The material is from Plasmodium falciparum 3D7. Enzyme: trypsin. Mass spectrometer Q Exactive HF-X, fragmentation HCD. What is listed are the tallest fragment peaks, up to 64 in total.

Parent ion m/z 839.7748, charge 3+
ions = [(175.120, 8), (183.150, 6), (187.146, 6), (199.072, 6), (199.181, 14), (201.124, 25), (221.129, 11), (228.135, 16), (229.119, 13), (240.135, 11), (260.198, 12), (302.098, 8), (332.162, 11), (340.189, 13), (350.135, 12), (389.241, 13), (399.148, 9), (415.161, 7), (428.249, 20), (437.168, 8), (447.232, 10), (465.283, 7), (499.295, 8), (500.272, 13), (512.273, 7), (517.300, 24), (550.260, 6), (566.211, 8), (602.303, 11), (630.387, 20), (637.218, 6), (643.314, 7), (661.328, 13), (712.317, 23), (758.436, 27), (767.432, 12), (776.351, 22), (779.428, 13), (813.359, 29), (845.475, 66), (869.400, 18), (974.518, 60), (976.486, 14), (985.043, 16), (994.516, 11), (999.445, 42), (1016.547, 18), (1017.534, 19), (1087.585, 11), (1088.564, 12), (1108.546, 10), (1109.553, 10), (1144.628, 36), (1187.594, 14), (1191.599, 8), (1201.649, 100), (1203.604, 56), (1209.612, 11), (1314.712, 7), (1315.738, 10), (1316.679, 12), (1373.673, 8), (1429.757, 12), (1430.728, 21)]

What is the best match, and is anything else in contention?
VEKAPLESYADIGGLESQIQEIK (99%)

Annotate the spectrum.
y11+ (1201.649); y7+ (845.475); y8+ (974.518); b11+ (1203.604); y10+ (1144.628); y6+ (758.436); a2+ (201.124); y4+ (517.300); b14+ (1430.728); y5+ (630.387); b4+ (428.249); b9+ (1017.534); int. IGG (228.135); y3+ (389.241); b2+ (229.119); b3-NH3+ (340.189); y4-NH3+ (500.272); b7+ (767.432); y2+ (260.198); b10+ (1088.564); b12+ (1316.679); int. YAD (350.135); y13+ (1429.757); y22++ (1209.612); y9+ (1087.585); b11++ (602.303); int. SYAD (437.168); b13+ (1373.673); y4-H2O+ (499.295); y12+ (1314.712)

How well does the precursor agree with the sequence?
The calculated m/z equals 839.7743; accordingly, the error equals +0.6 ppm.

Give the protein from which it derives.
26S proteasome regulatory subunit 4 homolog (PF3D7_1008400, Q8IJW0), residues 184 to 206.